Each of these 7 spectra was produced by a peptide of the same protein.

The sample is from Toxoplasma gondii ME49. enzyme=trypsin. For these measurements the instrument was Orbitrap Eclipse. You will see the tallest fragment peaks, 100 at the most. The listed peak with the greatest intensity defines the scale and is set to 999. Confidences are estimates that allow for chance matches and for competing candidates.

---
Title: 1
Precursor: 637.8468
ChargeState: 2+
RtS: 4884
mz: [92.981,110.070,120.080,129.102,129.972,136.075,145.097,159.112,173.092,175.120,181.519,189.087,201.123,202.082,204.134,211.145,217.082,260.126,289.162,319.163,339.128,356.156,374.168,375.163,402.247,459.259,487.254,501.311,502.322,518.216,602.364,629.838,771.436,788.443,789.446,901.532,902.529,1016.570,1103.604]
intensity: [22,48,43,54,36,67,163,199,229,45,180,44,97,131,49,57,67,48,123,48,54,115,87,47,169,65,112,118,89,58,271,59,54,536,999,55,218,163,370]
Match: TASNIWTVLGGR - high
Identified fragments:
* 145.097 = a2
* 173.092 = b2
* 175.120 = y1
* 260.126 = b3
* 289.162 = y3
* 356.156 = b4-H2O
* 374.168 = b4
* 402.247 = y4
* 459.259 = a5
* 487.254 = b5
* 501.311 = y5
* 602.364 = y6
* 788.443 = y7
* 901.532 = y8

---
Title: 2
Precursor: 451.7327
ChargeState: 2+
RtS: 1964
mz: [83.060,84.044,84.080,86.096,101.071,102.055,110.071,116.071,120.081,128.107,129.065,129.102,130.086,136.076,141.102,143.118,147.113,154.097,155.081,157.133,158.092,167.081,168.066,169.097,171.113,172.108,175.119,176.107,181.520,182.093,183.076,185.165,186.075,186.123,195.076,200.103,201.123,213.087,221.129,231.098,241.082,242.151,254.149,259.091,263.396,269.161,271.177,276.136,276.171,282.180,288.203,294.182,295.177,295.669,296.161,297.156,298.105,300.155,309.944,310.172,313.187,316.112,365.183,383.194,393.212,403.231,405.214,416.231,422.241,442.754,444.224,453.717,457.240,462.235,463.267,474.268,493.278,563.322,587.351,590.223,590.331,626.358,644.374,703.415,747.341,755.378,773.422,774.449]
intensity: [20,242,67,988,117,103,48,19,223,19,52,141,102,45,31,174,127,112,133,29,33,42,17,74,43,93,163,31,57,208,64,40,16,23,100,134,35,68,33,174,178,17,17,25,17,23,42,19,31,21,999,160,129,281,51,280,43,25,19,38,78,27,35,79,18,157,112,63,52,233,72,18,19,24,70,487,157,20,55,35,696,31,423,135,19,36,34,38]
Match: EEGLADIR - high
Identified fragments:
* 84.044 = Imm-E-H2O
* 86.096 = Imm-L/I
* 102.055 = a1
* 143.118 = internal GL-CO
* 158.092 = y1-NH3
* 171.113 = internal GL
* 175.119 = y1
* 231.098 = a2
* 241.082 = b2-H2O
* 242.151 = internal GLA
* 259.091 = b2
* 271.177 = y2-NH3
* 288.203 = y2
* 294.182 = y5²⁺
* 298.105 = b3-H2O
* 300.155 = internal EGL
* 316.112 = b3
* 403.231 = y3
* 457.240 = y4-NH3
* 474.268 = y4
* 587.351 = y5
* 626.358 = y6-H2O
* 644.374 = y6
* 773.422 = y7
Further peaks fit a co-eluting peptide: QALPAQFK/2 at m/z 451.76, with y1 147.113, b2 200.103, b3 313.187, y3 422.241, y4 493.278, y5 590.331, y6 703.415, y7 774.449

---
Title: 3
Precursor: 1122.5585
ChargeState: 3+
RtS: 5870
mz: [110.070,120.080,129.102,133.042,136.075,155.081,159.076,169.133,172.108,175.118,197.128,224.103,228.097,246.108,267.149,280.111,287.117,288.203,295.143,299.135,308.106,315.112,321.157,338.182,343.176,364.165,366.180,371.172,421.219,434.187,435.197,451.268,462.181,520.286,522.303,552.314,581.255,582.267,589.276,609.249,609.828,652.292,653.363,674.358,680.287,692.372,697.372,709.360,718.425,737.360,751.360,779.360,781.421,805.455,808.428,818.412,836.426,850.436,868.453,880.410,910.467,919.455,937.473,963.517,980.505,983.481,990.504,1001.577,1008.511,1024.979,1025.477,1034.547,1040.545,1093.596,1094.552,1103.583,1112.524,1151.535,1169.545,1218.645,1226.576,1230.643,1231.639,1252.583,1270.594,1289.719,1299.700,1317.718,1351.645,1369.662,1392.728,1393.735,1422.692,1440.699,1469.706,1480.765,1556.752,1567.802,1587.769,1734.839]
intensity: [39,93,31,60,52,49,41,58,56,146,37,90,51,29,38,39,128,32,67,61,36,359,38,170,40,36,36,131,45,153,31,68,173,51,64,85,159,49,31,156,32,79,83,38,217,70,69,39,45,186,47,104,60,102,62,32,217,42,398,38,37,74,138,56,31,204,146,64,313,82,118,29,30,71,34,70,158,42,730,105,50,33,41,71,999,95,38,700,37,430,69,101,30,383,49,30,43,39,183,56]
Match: SASAPSVHVTALPVPGC[Carbamidomethyl]FFAVTGEDSQTTIYR - high
Identified fragments:
* 110.070 = Imm-H
* 120.080 = Imm-F
* 133.042 = Imm-C(cam)
* 136.075 = Imm-Y
* 155.081 = internal PG
* 159.076 = b2
* 169.133 = internal PV-CO
* 175.118 = y1
* 197.128 = internal PV
* 228.097 = b3-H2O
* 246.108 = b3
* 267.149 = internal FF-CO
* 280.111 = internal C[Carbamidomethyl]F-CO
* 295.143 = internal FF
* 299.135 = b4-H2O
* 308.106 = internal C[Carbamidomethyl]F
* 315.112 = internal PGC[Carbamidomethyl]
* 321.157 = y2-NH3
* 338.182 = y2
* 366.180 = internal FFA
* 421.219 = internal PSVH
* 451.268 = y3
* 462.181 = internal PGC[Carbamidomethyl]F
* 520.286 = internal PSVHV
* 552.314 = y4
* 609.249 = internal PGC[Carbamidomethyl]FF
* 609.828 = b13²⁺
* 653.363 = y5
* 680.287 = internal PGC[Carbamidomethyl]FFA
* 709.360 = a8
* 737.360 = b8
* 781.421 = y6
* 808.428 = a9
* 818.412 = b9-H2O
* 836.426 = b9
* 850.436 = y7-H2O
* 868.453 = y7
* 937.473 = b10
* 983.481 = y8
* 990.504 = b11-H2O
* 1008.511 = b11
* 1024.979 = y18²⁺
* 1025.477 = y18²⁺ isotope
* 1103.583 = b12-H2O
* 1112.524 = y9
* 1151.535 = y10-H2O
* 1169.545 = y10
* 1218.645 = b13
* 1252.583 = y11-H2O
* 1270.594 = y11
* 1289.719 = a14
* 1299.700 = b14-H2O
* 1317.718 = b14
* 1351.645 = y12-H2O
* 1369.662 = y12
* 1422.692 = y13-H2O
* 1440.699 = y13
* 1587.769 = y14
* 1734.839 = y15

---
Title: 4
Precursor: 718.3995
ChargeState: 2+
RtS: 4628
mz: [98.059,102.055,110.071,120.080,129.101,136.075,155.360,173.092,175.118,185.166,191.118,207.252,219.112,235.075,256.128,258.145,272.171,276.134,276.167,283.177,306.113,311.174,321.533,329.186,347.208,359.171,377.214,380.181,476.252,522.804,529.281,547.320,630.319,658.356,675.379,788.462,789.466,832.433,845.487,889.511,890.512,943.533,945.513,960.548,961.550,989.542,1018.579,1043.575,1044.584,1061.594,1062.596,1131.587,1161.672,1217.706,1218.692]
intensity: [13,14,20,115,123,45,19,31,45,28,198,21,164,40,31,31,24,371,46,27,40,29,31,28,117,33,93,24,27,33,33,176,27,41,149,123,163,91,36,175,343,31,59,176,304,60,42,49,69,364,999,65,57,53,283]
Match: AFGVTATLQGITTR - high
Identified fragments:
* 120.080 = Imm-F
* 173.092 = internal TA
* 175.118 = y1
* 191.118 = a2
* 219.112 = b2
* 258.145 = internal GVT
* 276.134 = b3
* 276.167 = y2
* 377.214 = y3
* 476.252 = b5
* 529.281 = b6-H2O
* 547.320 = y5
* 630.319 = b7-H2O
* 658.356 = y6-NH3
* 675.379 = y6
* 788.462 = y7
* 889.511 = y8
* 960.548 = y9
* 1043.575 = y10-H2O
* 1061.594 = y10

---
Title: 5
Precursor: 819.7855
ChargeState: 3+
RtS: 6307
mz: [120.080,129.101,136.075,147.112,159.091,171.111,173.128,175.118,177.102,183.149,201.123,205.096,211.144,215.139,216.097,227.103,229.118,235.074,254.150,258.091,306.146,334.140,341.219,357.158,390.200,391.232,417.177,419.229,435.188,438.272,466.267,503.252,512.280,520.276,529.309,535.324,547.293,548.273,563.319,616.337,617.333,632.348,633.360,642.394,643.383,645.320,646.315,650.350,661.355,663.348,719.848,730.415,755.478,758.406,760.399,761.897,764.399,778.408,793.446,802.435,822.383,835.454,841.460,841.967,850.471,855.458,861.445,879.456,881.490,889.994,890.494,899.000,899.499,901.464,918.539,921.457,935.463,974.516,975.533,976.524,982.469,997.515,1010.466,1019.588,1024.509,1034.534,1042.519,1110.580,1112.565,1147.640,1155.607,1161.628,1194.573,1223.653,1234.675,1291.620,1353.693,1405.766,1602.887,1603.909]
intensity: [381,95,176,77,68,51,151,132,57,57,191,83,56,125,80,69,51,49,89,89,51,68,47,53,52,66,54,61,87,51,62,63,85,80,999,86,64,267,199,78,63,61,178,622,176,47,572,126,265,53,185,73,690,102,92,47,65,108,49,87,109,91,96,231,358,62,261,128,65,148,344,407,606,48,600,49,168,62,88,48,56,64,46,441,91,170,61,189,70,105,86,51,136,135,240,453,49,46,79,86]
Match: LTGFELPPPTGISQTYILPTGVR - high
Identified fragments:
* 120.080 = Imm-F
* 136.075 = Imm-Y
* 171.111 = internal GI
* 173.128 = internal IS-CO
* 175.118 = y1
* 177.102 = internal GF-CO
* 183.149 = internal LP-CO
* 201.123 = internal IS
* 205.096 = internal GF
* 211.144 = internal LP
* 215.139 = b2
* 216.097 = internal SQ
* 254.150 = b3-H2O
* 306.146 = internal TGF
* 334.140 = internal GFE
* 390.200 = internal FEL
* 391.232 = a4
* 419.229 = b4
* 435.188 = internal TGFE
* 466.267 = internal PPTGI
* 512.280 = y5-NH3
* 520.276 = a5
* 529.309 = y5
* 548.273 = b5
* 563.319 = internal PPPTGI
* 633.360 = a6
* 642.394 = y6
* 661.355 = b6
* 730.415 = a7
* 755.478 = y7
* 758.406 = b7
* 841.460 = y16-H2O²⁺
* 841.967 = y16-NH3²⁺
* 850.471 = y16²⁺
* 855.458 = b8
* 889.994 = y17-H2O²⁺
* 890.494 = y17-NH3²⁺
* 899.000 = y17²⁺
* 899.499 = y17²⁺ isotope
* 918.539 = y8
* 1019.588 = y9
* 1110.580 = b11
* 1147.640 = y10
* 1223.653 = b12
* 1234.675 = y11
* 1602.887 = y15

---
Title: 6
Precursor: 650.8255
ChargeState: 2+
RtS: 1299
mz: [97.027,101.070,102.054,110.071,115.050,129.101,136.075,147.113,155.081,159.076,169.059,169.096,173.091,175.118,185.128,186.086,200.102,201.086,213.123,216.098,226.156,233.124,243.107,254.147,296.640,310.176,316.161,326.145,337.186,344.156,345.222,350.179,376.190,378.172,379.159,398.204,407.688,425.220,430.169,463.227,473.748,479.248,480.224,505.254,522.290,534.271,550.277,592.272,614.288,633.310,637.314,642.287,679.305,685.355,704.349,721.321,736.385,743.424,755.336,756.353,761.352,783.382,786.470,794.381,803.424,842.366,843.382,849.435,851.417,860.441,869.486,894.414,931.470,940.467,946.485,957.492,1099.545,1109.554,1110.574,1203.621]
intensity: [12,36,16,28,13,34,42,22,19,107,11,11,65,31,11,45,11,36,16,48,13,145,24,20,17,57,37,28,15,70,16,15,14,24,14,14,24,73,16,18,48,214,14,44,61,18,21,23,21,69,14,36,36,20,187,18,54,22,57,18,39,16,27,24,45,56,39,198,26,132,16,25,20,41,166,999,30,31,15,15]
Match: TGGQPGVAQC[Carbamidomethyl]GLR - high
Identified fragments:
* 101.070 = Imm-Q
* 115.050 = internal GG
* 155.081 = internal PG
* 159.076 = b2
* 175.118 = y1
* 186.086 = internal GQ
* 200.102 = internal AQ
* 216.098 = b3
* 243.107 = internal GGQ
* 254.147 = internal PGV
* 316.161 = a4
* 326.145 = b4-H2O
* 344.156 = b4
* 345.222 = y3
* 479.248 = y9²⁺
* 480.224 = b6-H2O
* 505.254 = y4
* 633.310 = y5
* 704.349 = y6
* 803.424 = y7
* 860.441 = y8
* 940.467 = y9-NH3
* 957.492 = y9

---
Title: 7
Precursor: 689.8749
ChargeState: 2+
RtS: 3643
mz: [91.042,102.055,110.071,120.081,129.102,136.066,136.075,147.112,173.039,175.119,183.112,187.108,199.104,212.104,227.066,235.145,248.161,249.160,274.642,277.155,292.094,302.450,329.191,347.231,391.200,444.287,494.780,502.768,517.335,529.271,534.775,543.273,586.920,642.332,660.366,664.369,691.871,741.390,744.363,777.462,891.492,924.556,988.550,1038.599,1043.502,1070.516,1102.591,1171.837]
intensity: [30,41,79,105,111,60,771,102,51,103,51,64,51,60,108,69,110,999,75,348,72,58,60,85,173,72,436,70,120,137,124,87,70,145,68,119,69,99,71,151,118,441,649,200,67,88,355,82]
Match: YINPNLM[Oxidation]AVVTK - high
Identified fragments:
* 129.102 = y1-H2O
* 136.075 = Imm-Y
* 147.112 = y1
* 212.104 = internal NP
* 248.161 = y2
* 249.160 = a2
* 277.155 = b2
* 347.231 = y3
* 391.200 = b3
* 494.780 = y9²⁺
* 517.335 = y5
* 642.332 = internal PNLM[Oxidation]AV
* 664.369 = y6
* 777.462 = y7
* 891.492 = y8
* 924.556 = y9-CH4SO
* 988.550 = y9
* 1038.599 = y10-CH4SO
* 1102.591 = y10

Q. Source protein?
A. ER membrane protein complex subunit 1 (TGME49_205740, S8F8Q7).

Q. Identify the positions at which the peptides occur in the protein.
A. SASAPSVHVTALPVPGCFFAVTGEDSQTTIYR (350-381), TASNIWTVLGGR (414-425), EEGLADIR (535-542), TGGQPGVAQCGLR (963-975), YINPNLMAVVTK (1019-1030), LTGFELPPPTGISQTYILPTGVR (1123-1145), AFGVTATLQGITTR (1146-1159).

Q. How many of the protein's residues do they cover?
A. Covered: 114 of 1306 residues = 9%.